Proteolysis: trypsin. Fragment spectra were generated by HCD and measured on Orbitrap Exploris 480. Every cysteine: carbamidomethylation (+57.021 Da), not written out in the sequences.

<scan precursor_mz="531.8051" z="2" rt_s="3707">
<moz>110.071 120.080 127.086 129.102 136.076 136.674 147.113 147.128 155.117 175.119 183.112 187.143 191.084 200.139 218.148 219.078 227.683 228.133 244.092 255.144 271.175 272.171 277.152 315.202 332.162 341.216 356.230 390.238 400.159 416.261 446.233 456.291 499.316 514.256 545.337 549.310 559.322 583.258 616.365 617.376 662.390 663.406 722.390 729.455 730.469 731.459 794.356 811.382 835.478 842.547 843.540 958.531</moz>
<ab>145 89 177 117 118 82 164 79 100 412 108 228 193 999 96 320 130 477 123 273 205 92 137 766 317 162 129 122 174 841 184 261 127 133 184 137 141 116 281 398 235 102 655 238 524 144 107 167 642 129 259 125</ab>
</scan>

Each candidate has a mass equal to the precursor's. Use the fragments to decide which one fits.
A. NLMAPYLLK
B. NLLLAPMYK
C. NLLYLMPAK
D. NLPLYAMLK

(C)

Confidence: 99%
Ions assigned: 200.139 a2, 315.202 y3, 722.390 y6, 835.478 y7, 228.133 b2, 617.376 b5, 147.113 y1, 341.216 b3, 559.322 y5, 390.238 int(LLY), 136.076 Imm-Y, 129.102 y1-H2O, 218.148 y2